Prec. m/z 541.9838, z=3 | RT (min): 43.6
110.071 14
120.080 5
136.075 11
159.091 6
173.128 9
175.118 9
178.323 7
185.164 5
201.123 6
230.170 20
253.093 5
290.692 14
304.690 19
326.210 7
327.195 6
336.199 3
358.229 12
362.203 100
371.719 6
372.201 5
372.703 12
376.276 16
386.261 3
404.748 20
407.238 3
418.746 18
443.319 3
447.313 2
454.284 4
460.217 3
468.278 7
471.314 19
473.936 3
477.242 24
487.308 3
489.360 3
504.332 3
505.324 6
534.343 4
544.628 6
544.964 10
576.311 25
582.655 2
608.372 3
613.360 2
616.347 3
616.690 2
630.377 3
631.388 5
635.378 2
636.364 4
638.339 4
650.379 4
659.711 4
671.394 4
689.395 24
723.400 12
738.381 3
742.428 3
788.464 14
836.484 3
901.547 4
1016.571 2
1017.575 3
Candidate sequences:
1) [TMT6plex]-QIHDLVLVGGSTR [toss-up]
2) [TMT6plex]-QIHDIVLVGGSTR [toss-up]
These differ only by I and L, which have the same mass.
Precursor neutral mass: 1622.930 Da
Peaks accounted for for the first candidate:
imm(H): 110.071
y1: 175.118
tag ion: 230.170
HD internal: 253.093
b3++: 304.690
y7-H2O++: 336.199
b1: 358.229
b4++: 362.203
b5++: 418.746
a2: 443.319
b2-NH3: 454.284
y5-NH3: 460.217
b6++: 468.278
b2: 471.314
y5: 477.242
y6: 576.311
b3: 608.372
y7: 689.395
b4: 723.400
y8: 788.464
b5: 836.484
y9: 901.547
y10: 1016.571
y10 13C: 1017.575

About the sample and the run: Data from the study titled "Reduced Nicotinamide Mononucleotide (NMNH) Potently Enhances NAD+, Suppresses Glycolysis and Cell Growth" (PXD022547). Sample source (organism): Homo sapiens. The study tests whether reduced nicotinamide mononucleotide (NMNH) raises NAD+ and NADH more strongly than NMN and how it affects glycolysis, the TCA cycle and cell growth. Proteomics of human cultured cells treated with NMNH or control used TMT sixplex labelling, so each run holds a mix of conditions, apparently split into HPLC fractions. Experimental condition: material: cultured cells. Proteins were proteolysed with trypsin. Peptides were fragmented with HCD and the spectra were recorded on Orbitrap Fusion Lumos.